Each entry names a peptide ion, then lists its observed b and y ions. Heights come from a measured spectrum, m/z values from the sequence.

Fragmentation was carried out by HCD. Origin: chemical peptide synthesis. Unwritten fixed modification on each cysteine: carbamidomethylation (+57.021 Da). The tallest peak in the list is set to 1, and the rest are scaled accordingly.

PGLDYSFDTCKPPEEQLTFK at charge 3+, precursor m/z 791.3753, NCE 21
147.1128 <0.056> = y1, 155.0815 <0.189> = b2, 268.1656 <0.215> = b3, 294.1812 <0.063> = y2,
383.1925 <0.530> = b4, 395.2289 <0.061> = y3, 496.2584 <0.030> = y8²⁺, 544.7848 <1.000> = y9²⁺,
546.2559 <0.173> = b5, 608.8323 <0.063> = y10²⁺, 633.2878 <0.086> = b6, 636.3715 <0.024> = y5,
642.7819 <0.048> = b11²⁺, 688.8476 <0.045> = y11²⁺, 691.3083 <0.105> = b12²⁺, 739.3714 <0.281> = y12²⁺,
765.4141 <0.043> = y6, 780.3563 <0.068> = b7, 796.8849 <0.081> = y13²⁺, 804.3560 <0.033> = b14²⁺,
868.8773 <0.031> = b15²⁺, 870.4191 <0.101> = y14²⁺, 895.3832 <0.167> = b8, 913.9351 <0.214> = y15²⁺,
991.5095 <0.150> = y8, 995.4667 <0.361> = y16²⁺, 1052.9802 <0.217> = y17²⁺, 1088.5623 <0.477> = y9,
1109.5222 <0.141> = y18²⁺, 1138.0330 <0.190> = y19²⁺, 1156.4615 <0.100> = b10, 1216.6572 <0.023> = y10,
1284.5565 <0.195> = b11

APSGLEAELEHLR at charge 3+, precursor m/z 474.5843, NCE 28
169.0972 <0.195> = b2, 175.1190 <0.060> = y1, 213.1346 <0.045> = y3²⁺, 256.1292 <0.038> = b3,
277.6559 <0.024> = y4²⁺, 288.2030 <0.058> = y2, 313.1506 <0.022> = b4, 334.1979 <0.081> = y5²⁺,
425.2619 <0.152> = y3, 434.2378 <0.096> = y7²⁺, 498.7591 <0.122> = y8²⁺, 554.3045 <0.198> = y4,
555.3011 <0.184> = y9²⁺, 583.8118 <0.326> = y10²⁺, 626.3144 <0.029> = b7, 627.3279 <1.000> = y11²⁺,
667.3886 <0.159> = y5, 675.8542 <0.258> = y12²⁺, 755.3570 <0.045> = b8, 796.4312 <0.110> = y6,
867.4683 <0.153> = y7, 996.5109 <0.098> = y8, 997.4836 <0.050> = b10

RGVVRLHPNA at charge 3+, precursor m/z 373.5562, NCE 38
204.0979 <0.140> = y2, 214.1299 <0.017> = b2, 284.6875 <0.747> = b5²⁺, 301.1506 <0.113> = y3,
313.1983 <0.108> = b3, 341.2296 <0.117> = b6²⁺, 409.7590 <1.000> = b7²⁺, 412.2667 <0.119> = b4,
458.2854 <0.010> = b8²⁺, 515.3069 <0.021> = b9²⁺, 568.3678 <0.017> = b5, 681.4518 <0.163> = b6

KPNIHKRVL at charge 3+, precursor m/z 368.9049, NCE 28
132.1019 <0.006> = y1, 231.1703 <0.008> = y2, 326.7163 <0.060> = y5²⁺, 383.2583 <0.034> = y6²⁺,
387.2714 <0.066> = y3, 440.2798 <0.133> = y7²⁺, 453.2820 <0.014> = b4, 488.8062 <1.000> = y8²⁺,
515.3664 <0.208> = y4, 590.3409 <0.019> = b5, 652.4253 <0.223> = y5, 765.5094 <0.094> = y6,
879.5523 <0.060> = y7

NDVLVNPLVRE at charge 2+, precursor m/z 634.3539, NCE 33
148.0604 <0.009> = y1, 230.0771 <0.740> = b2, 304.1616 <0.091> = y2, 307.1870 <0.017> = y5²⁺,
329.1456 <1.000> = b3, 364.2085 <0.009> = y6²⁺, 403.2299 <0.036> = y3, 413.7427 <0.001> = y7²⁺,
442.2296 <0.193> = b4, 516.3140 <0.016> = y4, 541.2980 <0.029> = b5, 613.3668 <0.369> = y5,
655.3409 <0.003> = b6, 727.4097 <0.519> = y6, 826.4781 <0.496> = y7, 939.5622 <0.513> = y8,
1038.6306 <0.097> = y9, 1153.6576 <0.008> = y10

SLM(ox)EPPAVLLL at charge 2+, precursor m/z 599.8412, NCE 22
132.1019 <0.074> = y1, 201.1234 <0.021> = b2, 245.1860 <0.423> = y2, 358.2700 <0.084> = y3,
457.3384 <0.037> = y4, 477.2014 <0.071> = b4, 722.4811 <0.130> = y7, 742.3440 <0.121> = b7,
841.4124 <0.691> = b8, 954.4965 <1.000> = b9, 1067.5806 <0.091> = b10

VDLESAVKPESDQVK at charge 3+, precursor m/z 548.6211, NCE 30
147.1128 <0.223> = y1, 215.1026 <0.472> = b2, 246.1812 <0.088> = y2, 328.1867 <0.095> = b3,
374.2398 <0.068> = y3, 401.7007 <0.100> = y7²⁺, 457.2293 <0.094> = b4, 465.7482 <0.185> = y8²⁺,
515.2824 <0.041> = y9²⁺, 550.8010 <0.081> = y10²⁺, 576.2988 <0.079> = y5, 594.3170 <0.965> = y11²⁺,
615.2985 <0.079> = b6, 658.8383 <0.582> = y12²⁺, 705.3414 <0.043> = y6, 714.3668 <0.035> = b7,
715.3803 <0.832> = y13²⁺, 772.8937 <1.000> = y14²⁺, 802.3941 <0.741> = y7, 930.4891 <0.175> = y8,
1029.5575 <0.049> = y9, 1187.6266 <0.038> = y11

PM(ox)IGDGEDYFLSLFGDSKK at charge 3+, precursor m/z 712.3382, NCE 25
147.1128 <0.110> = y1, 245.0954 <0.487> = b2, 358.1795 <0.166> = b3, 362.2398 <0.141> = y3,
397.7240 <0.044> = y7²⁺, 441.2400 <0.238> = y8²⁺, 497.7820 <0.191> = y9²⁺, 530.2279 <0.112> = b5,
534.2882 <0.328> = y5, 571.3162 <0.155> = y10²⁺, 652.8479 <0.197> = y11²⁺, 681.3566 <0.733> = y6,
710.3614 <0.101> = y12²⁺, 794.4407 <0.296> = y7, 803.3934 <0.174> = y14²⁺, 831.3189 <0.429> = b8,
860.9069 <0.075> = y15²⁺, 881.4727 <1.000> = y8, 889.4176 <0.442> = y16²⁺, 945.9597 <0.771> = y17²⁺,
1019.4774 <0.129> = y18²⁺

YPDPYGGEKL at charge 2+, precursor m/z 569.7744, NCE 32
132.1019 <0.056> = y1, 260.1969 <0.087> = y2, 261.1234 <0.143> = b2, 376.1503 <0.176> = b3,
382.2029 <0.231> = y7²⁺, 389.2395 <0.016> = y3, 439.7163 <0.028> = y8²⁺, 446.2609 <0.037> = y4,
473.2031 <0.033> = b4, 488.2427 <0.262> = y9²⁺, 503.2824 <0.184> = y5, 636.2664 <0.024> = b5,
666.3457 <0.134> = y6, 693.2878 <0.013> = b6, 750.3093 <0.035> = b7, 763.3985 <1.000> = y7,
878.4254 <0.260> = y8, 975.4782 <0.223> = y9, 1007.4469 <0.025> = b9